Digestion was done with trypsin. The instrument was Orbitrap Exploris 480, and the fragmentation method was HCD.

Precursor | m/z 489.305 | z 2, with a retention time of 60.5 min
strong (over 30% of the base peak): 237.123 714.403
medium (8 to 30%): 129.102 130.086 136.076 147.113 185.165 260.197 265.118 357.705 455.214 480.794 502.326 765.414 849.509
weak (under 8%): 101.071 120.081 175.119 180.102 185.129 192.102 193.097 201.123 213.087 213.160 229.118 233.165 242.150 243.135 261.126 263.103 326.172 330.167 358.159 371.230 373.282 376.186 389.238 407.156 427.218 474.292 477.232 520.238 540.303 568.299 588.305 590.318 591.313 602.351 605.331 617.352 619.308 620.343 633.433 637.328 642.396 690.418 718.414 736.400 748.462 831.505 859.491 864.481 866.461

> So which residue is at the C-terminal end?
Residue: lysine (K).

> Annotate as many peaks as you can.
147.113	y1
260.197	y2
373.282	y3
633.433	y5
748.462	y6
849.509	y7
605.331	b5
718.414	b6
831.505	b7
129.102	y1-18
130.086	y1-17
588.305	b5-17
690.418	a6
480.794	prec-17^2
120.081	F immonium

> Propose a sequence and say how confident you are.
{"KTDLFILK": "secure, 99%"}
Likely interfering peptide: TYPDLEIK (2+), giving b2 265.118, y3 389.238, y4 502.326, y5 617.352, y6 714.403